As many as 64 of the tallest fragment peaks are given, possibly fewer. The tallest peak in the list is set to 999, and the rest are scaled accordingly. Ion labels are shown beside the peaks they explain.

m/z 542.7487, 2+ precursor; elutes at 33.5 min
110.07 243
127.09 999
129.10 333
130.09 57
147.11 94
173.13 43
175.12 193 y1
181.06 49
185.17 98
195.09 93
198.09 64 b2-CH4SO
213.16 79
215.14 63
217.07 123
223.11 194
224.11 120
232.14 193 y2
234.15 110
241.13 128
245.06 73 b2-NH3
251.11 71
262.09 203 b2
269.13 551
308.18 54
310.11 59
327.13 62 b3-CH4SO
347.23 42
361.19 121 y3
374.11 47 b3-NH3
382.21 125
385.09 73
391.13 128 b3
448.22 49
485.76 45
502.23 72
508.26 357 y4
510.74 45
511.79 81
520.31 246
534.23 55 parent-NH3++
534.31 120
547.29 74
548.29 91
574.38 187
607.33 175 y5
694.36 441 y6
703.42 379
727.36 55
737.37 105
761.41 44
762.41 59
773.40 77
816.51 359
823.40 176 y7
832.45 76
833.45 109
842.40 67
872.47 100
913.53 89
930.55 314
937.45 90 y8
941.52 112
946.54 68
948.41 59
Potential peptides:
1. M[Oxidation]NESVFEGR (confidence 0.99)
Modified residues: oxidation on M1
Elemental formula: C44H69N13O17S
Theoretical neutral mass: 1083.4655 Da
Error: +16.0 ppm
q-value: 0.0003
Source protein: Ornithine carbamoyltransferase (argF, A0AAW9K323)
Protein positions: 1-9
Order not shown by the fragments: none

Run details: Sample conditions: material: bacterial cells; medium: meat simulation medium; time: exponential growth phase. Cleavage enzyme: trypsin. The fragmentation method was HCD, and the measurements were made on Q Exactive HF-X.